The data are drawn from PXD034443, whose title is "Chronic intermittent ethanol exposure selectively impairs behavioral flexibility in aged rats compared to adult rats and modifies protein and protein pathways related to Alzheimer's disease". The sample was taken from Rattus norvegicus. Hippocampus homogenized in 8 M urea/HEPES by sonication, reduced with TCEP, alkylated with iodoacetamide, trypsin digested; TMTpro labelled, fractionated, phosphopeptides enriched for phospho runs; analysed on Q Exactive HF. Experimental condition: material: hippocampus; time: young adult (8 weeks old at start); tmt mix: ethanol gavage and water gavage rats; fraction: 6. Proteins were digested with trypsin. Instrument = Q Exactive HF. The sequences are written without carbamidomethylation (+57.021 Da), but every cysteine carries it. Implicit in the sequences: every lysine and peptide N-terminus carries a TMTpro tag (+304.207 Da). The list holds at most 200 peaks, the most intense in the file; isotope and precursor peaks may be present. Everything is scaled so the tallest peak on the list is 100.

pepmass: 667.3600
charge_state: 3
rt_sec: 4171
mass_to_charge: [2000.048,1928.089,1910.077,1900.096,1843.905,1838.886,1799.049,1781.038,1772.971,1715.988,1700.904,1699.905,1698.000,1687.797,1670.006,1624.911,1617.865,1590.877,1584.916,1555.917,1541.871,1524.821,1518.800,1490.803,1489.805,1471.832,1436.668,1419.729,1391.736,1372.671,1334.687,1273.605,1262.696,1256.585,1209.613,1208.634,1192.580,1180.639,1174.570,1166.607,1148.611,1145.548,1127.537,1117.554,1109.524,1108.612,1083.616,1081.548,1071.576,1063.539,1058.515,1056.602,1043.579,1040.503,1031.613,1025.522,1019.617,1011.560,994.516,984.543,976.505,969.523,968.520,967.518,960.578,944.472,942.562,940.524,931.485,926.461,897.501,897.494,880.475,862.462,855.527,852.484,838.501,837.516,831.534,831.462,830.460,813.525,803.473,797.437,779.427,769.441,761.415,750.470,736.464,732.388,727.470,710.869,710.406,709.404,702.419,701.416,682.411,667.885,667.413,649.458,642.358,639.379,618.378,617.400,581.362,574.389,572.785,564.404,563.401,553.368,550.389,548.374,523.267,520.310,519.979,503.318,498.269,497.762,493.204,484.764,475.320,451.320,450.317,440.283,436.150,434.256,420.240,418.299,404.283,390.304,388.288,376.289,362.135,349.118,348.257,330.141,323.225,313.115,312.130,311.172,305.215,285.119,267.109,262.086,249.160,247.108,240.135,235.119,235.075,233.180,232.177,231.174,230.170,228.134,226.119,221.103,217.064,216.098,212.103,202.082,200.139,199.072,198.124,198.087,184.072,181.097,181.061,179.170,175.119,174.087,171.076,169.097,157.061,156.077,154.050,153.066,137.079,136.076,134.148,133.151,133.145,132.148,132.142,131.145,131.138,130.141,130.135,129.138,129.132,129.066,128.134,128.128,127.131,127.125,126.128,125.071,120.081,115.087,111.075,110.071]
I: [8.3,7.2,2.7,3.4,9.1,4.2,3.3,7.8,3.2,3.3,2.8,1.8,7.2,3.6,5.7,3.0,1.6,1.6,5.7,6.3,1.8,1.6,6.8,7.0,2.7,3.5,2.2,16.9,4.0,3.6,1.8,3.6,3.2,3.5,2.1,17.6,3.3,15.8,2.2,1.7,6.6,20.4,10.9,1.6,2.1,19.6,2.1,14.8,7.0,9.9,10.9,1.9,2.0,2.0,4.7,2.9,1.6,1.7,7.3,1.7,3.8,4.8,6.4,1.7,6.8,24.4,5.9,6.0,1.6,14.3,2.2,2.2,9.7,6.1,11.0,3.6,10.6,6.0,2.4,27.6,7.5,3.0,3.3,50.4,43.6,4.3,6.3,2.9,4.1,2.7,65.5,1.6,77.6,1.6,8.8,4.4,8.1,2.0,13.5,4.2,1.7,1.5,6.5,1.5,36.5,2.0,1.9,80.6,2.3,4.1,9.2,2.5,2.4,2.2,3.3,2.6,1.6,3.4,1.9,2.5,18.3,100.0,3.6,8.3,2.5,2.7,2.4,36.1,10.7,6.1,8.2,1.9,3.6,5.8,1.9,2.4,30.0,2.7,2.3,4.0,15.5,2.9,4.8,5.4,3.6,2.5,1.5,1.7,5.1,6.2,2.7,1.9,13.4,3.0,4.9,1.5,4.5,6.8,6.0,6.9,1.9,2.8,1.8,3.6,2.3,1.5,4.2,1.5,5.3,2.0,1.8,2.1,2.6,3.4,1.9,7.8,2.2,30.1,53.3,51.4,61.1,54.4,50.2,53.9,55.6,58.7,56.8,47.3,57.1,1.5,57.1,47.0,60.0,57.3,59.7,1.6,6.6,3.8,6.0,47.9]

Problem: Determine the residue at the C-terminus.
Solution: Lysine, symbol K.

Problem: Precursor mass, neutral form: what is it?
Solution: Applying (m/z − 1.00728) × 3 yields 1999.058 Da.

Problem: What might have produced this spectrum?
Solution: LYESM(ox)NSQYLK (very high, 99%)

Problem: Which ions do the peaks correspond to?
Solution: y1 (451.32); y2 (564.40); b3 (710.41); y3 (727.47); reporter ion (133.15); reporter ion (127.13); reporter ion (126.13); reporter ion (130.14); reporter ion (127.13); reporter ion (128.13); reporter ion (129.13); reporter ion (130.14); reporter ion (131.14); reporter ion (132.15); reporter ion (131.15); reporter ion (134.15); reporter ion (133.15); b4 (797.44); reporter ion (132.14); reporter ion (129.14); reporter ion (128.13); b4-H2O (779.43); b2 (581.36); b1 (418.30); immonium Y (136.08); b5 (944.47); b7 (1145.55); tag ion (305.22); b7-CH4SO (1081.55); b5-H2O (926.46); y4 (855.53); b7-H2O (1127.54); b6 (1058.52); y4-NH3 (838.50); b5-CH4SO (880.48); a3 (682.41); b6-CH4SO (994.52); internal NS (202.08); internal SQ (216.10); a1 (390.30); y4-H2O (837.52); y5 (942.56); internal SM(ox)N (349.12); internal M(ox)N (262.09); internal SM(ox) (235.08); internal SM(ox)-H2O (217.06); a4 (769.44); a2 (553.37); internal SQ-H2O (198.09); b9-CH4SO (1372.67); b8 (1273.61); b8-NH3 (1256.59); internal SM(ox)NS (436.15); internal NSQ (330.14); internal NS-H2O (184.07); internal NSQ-H2O (312.13); immonium Y iso1 (137.08); b9 (1436.67); b8-CH4SO (1209.61); internal NS-CO (174.09); b6-H2O (1040.50); y6 (1056.60); internal NSQY (493.20); a7 (1117.55)